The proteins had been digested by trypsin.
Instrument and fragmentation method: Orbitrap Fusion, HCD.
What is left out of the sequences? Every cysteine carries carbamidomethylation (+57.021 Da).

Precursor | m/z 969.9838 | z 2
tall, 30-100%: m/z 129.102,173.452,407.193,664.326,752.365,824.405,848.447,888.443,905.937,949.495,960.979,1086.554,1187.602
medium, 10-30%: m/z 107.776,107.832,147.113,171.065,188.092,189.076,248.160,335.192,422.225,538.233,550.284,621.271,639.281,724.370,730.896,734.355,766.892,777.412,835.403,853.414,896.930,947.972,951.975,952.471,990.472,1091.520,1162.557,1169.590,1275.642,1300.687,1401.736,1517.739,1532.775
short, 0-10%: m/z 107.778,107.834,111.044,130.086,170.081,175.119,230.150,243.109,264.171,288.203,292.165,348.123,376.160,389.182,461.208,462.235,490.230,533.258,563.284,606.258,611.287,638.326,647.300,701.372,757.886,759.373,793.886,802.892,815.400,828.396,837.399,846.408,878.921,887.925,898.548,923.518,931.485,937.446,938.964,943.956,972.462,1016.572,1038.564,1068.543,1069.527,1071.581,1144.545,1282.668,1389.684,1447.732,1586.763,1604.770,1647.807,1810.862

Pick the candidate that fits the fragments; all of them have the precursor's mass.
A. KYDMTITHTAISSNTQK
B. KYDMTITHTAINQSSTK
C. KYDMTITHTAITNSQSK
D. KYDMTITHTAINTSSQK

Answer: B
Matched b and y ions stand at 28 for A, 38 for B, 29 for C and 30 for D.

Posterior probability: 99%
Peaks accounted for:
| m/z | ion |
|---|---|
| 960.979 | prec-H2O++ |
| 1187.602 | y11 |
| 1086.554 | y10 |
| 664.326 | y6 |
| 949.495 | y9 |
| 905.937 | y16++ |
| 752.365 | b6 |
| 824.405 | y15++ |
| 407.193 | b3 |
| 848.447 | y8 |
| 129.102 | y1-H2O |
| 1275.642 | b11 |
| 1300.687 | y12 |
| 422.225 | y4 |
| 1401.736 | y13 |
| 853.414 | b7 |
| 777.412 | y7 |
| 990.472 | b8 |
| 1162.557 | b10 |
| 335.192 | y3 |
| 766.892 | y14++ |
| 1091.520 | b9 |
| 1532.775 | y14 |
| 639.281 | b5 |
| 1169.590 | y11-H2O |
| 896.930 | b16++ |
| 538.233 | b4 |
| 734.355 | b6-H2O |
| 621.271 | b5-H2O |
| 248.160 | y2 |
| 835.403 | b7-H2O |
| 147.113 | y1 |
| 724.370 | a6 |
| 550.284 | y5 |
| 1517.739 | b13 |
| 887.925 | b16-H2O++ |
| 837.399 | b15-H2O++ |
| 1647.807 | y15 |
| 701.372 | y13++ |
| 1389.684 | b12 |
| 1144.545 | b10-H2O |
| 972.462 | b8-H2O |
| 802.892 | b14++ |
| 230.150 | y2-H2O |
| 815.400 | y15-H2O++ |
| 389.182 | b3-H2O |
| 846.408 | b15++ |
| 757.886 | y14-H2O++ |
| 759.373 | b13++ |
| 1604.770 | b14 |
| 1068.543 | y10-H2O |
| 793.886 | b14-H2O++ |
| 130.086 | y1-NH3 |
| 611.287 | a5 |
| 461.208 | internal DMTI |
| 1069.527 | y10-NH3 |
| 292.165 | b2 |
| 1810.862 | y16 |
| 1586.763 | b14-H2O |
| 243.109 | internal NQ |
| 264.171 | a2 |
| 348.123 | internal DMT |
| 647.300 | y6-NH3 |
| 931.485 | y9-H2O |
| 533.258 | y5-NH3 |
| 1282.668 | y12-H2O |
| 638.326 | b11++ |